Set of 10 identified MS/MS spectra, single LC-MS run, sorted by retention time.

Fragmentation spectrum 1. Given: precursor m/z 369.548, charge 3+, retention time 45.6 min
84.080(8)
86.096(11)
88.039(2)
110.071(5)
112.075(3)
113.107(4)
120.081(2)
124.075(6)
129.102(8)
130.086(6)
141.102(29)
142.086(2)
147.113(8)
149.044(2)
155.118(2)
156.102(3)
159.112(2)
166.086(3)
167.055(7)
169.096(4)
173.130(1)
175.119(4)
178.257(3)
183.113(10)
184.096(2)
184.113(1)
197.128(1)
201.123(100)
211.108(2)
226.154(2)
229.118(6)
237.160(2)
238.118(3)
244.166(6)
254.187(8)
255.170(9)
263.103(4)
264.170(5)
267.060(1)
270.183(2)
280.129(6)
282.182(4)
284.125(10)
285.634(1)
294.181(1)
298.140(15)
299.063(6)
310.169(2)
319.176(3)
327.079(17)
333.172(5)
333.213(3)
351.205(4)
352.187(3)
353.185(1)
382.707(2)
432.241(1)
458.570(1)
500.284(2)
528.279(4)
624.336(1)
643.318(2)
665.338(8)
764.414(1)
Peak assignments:
ion	m/z
Imm-K-NH3	84.080
Imm-L/I	86.096
Imm-H	110.071
y1-H2O	129.102
y1-NH3	130.086
y1	147.113
y2-H2O	226.154
y2	244.166
b5^2+	333.172
b6^2+	382.707
b7^2+	432.241
a4	500.284
b4	528.279
b5	665.338
b6	764.414
Top hit: ERIEHVVPK 90%
Explained intensity: 20%
Backbone bonds with an ion: 5 of 8

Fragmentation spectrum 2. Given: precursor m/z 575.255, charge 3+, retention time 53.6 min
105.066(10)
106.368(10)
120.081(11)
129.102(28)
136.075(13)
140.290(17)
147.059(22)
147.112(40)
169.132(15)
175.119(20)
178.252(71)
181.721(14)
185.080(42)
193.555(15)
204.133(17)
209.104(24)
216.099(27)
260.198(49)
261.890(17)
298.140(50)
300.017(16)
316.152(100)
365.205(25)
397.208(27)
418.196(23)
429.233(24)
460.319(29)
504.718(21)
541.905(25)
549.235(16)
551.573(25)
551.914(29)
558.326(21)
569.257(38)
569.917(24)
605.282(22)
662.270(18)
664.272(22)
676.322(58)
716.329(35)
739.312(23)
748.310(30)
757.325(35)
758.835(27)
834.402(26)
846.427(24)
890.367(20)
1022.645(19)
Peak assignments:
ion	m/z
Imm-F	120.081
y1-H2O	129.102
Imm-Y	136.075
y1	147.112
b2	209.104
b3	365.205
y3	397.208
b8^2+	504.718
y13^3+	551.573
y5	569.257
b11^2+	664.272
y6	716.329
b7	834.402
y7	890.367
Top hit: AHRPEQDC[+71.0371]FGDSYK 90%

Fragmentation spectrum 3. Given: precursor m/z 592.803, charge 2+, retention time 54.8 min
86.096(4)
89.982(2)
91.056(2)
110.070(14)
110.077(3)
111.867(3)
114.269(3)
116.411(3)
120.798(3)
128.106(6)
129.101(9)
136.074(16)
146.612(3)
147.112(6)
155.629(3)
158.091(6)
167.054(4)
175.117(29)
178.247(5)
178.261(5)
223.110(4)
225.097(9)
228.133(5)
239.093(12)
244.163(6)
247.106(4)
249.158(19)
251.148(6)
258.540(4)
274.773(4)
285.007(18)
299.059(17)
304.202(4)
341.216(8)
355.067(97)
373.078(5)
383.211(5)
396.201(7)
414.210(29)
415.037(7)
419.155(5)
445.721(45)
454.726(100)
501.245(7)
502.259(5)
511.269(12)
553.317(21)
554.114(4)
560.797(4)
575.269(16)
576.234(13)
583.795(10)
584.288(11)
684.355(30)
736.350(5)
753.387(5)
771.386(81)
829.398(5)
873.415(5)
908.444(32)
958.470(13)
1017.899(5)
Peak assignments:
ion	m/z
Imm-L/I	86.096
Imm-H	110.070
Imm-Y	136.074
y1-NH3	158.091
y1	175.117
internal HS	225.097
a2	249.158
internal LH	251.148
y3	383.211
b3-H2O	396.201
b3	414.210
y8-H2O^2+	445.721
y8^2+	454.726
b4	501.245
y9-H2O^2+	502.259
y9^2+	511.269
y5	553.317
precursor-H2O^2+	583.795
precursor-NH3^2+	584.288
y6	684.355
y7	771.386
b8	873.415
y8	908.444
Top hit: YLHSMGLAHR 99%
Explained intensity: 60%
Backbone bonds with an ion: 8 of 9

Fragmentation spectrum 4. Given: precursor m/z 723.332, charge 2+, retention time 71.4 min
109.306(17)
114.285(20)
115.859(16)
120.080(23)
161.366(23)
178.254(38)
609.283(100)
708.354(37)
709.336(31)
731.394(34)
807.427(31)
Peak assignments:
ion	m/z
Imm-F	120.080
y4	609.283
y5	708.354
y6	807.427
Top hit: FENM[+15.9949]TVVPYC[+71.0371]R 90%

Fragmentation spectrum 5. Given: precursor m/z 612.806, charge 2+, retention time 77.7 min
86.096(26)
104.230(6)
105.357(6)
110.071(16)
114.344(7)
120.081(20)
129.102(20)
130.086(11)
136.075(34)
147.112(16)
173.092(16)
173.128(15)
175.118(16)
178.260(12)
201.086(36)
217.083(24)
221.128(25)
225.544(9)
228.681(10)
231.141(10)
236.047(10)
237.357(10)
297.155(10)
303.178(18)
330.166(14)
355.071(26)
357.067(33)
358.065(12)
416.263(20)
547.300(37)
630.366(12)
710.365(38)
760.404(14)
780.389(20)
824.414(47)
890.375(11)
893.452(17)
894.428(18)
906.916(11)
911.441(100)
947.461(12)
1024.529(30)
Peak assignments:
ion	m/z
Imm-L/I	86.096
Imm-Y	136.075
a2	173.092
y1	175.118
b2	201.086
y2	303.178
y3	416.263
y4	547.300
y5	710.365
y6	824.414
y7-NH3	894.428
y7	911.441
y8	1024.529
Top hit: EALSNYMIQR 99%
Explained intensity: 51%
Backbone bonds with an ion: 8 of 9

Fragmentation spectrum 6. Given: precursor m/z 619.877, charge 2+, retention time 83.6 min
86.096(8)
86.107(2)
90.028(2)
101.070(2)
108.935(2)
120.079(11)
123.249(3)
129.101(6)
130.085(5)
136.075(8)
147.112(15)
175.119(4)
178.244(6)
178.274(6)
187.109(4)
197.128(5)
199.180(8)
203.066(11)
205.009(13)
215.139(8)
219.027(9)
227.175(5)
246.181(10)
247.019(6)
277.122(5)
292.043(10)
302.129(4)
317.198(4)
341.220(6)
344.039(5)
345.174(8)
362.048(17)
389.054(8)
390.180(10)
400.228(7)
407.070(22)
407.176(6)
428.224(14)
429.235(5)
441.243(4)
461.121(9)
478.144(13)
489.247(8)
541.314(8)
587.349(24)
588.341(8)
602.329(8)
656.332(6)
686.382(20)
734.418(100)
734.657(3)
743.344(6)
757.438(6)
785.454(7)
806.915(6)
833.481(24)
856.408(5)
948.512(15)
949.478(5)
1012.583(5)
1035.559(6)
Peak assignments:
ion	m/z
Imm-L/I	86.096
Imm-Q	101.070
y1-H2O	129.101
y1-NH3	130.085
y1	147.112
a2	199.180
b2	227.175
b3	341.220
y6	686.382
y7	785.454
b8-H2O	833.481
y9	1012.583
Top hit: LLNIVPNSQLK 99%
Explained intensity: 19%
Backbone bonds with an ion: 5 of 10

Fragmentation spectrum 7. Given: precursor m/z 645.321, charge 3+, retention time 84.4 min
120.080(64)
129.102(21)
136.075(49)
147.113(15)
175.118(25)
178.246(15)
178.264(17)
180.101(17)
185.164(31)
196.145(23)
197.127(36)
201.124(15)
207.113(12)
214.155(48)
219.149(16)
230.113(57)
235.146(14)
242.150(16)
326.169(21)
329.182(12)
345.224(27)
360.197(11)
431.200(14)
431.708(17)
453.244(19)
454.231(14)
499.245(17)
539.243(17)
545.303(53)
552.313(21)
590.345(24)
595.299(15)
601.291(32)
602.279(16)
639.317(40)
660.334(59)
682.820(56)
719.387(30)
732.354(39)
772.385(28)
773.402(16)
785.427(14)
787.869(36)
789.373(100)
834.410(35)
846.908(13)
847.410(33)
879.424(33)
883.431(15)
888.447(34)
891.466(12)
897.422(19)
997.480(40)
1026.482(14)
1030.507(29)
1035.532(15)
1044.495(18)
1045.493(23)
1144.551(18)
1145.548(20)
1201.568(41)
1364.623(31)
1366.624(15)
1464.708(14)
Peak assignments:
ion	m/z
Imm-F	120.080
y1-H2O	129.102
Imm-Y	136.075
y1	147.113
a2	214.155
internal TQ	230.113
b2	242.150
b3-NH3	326.169
internal TQV	329.182
y5^2+	360.197
b4-H2O	453.244
b4-NH3	454.231
y7^2+	499.245
b5-H2O	552.313
y4	590.345
y9^2+	601.291
precursor-H2O^3+	639.317
y10^2+	682.820
y5	719.387
y11^2+	732.354
y12-NH3^2+	787.869
y6	834.410
y13^2+	846.908
y7	997.480
y8	1144.551
y8 isotope	1145.548
y9	1201.568
y10	1364.623
Top hit: QITQVYGFYDEC[+71.0371]LRK 90%

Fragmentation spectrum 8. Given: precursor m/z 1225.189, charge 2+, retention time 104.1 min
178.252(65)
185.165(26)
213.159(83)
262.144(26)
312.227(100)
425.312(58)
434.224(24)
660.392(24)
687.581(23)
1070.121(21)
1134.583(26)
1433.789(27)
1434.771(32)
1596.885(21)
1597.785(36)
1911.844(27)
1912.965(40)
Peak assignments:
ion	m/z
a2	185.165
b2	213.159
y2	262.144
b3	312.227
b4	425.312
y4	434.224
y6	660.392
y13	1433.789
Top hit: VIVILTDVYGNKFNNVLLTADK 90%
Explained intensity: 56%
Backbone bonds with an ion: 7 of 21

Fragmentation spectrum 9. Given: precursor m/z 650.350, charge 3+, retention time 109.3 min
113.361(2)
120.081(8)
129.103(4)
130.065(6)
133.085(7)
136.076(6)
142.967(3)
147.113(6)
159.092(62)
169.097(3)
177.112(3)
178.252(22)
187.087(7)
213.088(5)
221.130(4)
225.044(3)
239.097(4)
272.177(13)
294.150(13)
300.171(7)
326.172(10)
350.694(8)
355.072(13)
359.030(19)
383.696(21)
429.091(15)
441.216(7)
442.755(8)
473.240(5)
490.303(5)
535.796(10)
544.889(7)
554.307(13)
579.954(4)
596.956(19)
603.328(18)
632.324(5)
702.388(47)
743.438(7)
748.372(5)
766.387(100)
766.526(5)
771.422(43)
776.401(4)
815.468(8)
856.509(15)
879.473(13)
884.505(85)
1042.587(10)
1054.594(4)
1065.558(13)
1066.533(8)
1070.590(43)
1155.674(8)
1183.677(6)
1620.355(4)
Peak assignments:
ion	m/z
Imm-F	120.081
y1-H2O	129.103
y1	147.113
Imm-W	159.092
internal PA	169.097
internal PD	213.088
internal LW-CO	272.177
y2	294.150
internal LW	300.171
internal IPD	326.172
b6^2+	350.694
y6^2+	383.696
y3	441.216
b8^2+	442.755
internal DLFP	473.240
y4-CH4SO	490.303
b9^2+	535.796
y4	554.307
b5	603.328
y6-CH4SO	702.388
y6-H2O	748.372
y6	766.387
b7	771.422
y7-CH4SO	815.468
a8	856.509
y7	879.473
b8	884.505
a9	1042.587
y8	1065.558
b9	1070.590
a10	1155.674
b10	1183.677
Top hit: ARDLFPALWIPDLFM(+15.99)K 99%
Explained intensity: 77%
Backbone bonds with an ion: 10 of 15

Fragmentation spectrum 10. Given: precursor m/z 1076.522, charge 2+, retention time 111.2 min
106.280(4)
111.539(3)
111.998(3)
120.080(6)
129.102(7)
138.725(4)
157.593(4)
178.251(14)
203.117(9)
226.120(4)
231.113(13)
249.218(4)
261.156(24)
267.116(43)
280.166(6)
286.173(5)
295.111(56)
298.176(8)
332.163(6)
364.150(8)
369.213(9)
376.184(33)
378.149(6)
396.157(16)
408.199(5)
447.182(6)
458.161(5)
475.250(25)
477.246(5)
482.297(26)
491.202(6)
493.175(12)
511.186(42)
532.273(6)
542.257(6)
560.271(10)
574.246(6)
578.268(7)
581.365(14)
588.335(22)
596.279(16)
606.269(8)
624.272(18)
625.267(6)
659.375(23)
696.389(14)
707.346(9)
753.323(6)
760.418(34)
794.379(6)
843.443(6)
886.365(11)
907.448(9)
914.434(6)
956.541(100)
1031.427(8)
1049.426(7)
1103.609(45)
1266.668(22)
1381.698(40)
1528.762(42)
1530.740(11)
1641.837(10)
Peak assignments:
ion	m/z
Imm-F	120.080
y1-H2O	129.102
b2-CH4SO	231.113
y2	261.156
a2	267.116
internal PVT-H2O	280.166
b2	295.111
internal PVT	298.176
b3-CH4SO	332.163
internal FTD	364.150
internal PVTA	369.213
y3	376.184
b3-H2O	378.149
b3	396.157
y4	475.250
internal PVTAL	482.297
b4-H2O	493.175
b4	511.186
b5-CH4SO	560.271
internal PVTALV	581.365
y5	588.335
a5	596.279
b5	624.272
y6	659.375
b6-H2O	753.323
y7	760.418
b7	886.365
y9	956.541
b8-H2O	1031.427
b8	1049.426
y10	1103.609
y11	1266.668
y12	1381.698
y13	1528.762
y14	1641.837
Top hit: M(+15.99)FTDLFDYFPVTALVDNK 99%
Explained intensity: 81%
Backbone bonds with an ion: 14 of 17

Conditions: Yeast (Saccharomyces cerevisiae) strains expressing HA-tagged Tom40 or a Tom40-18 variant were compared with a pdr5-deletion strain carrying the empty p426-ADH vector, four replicates each. The design likely probes proteins associated with the mitochondrial outer membrane translocase Tom40. The protease used was trypsin. Fragmented using HCD.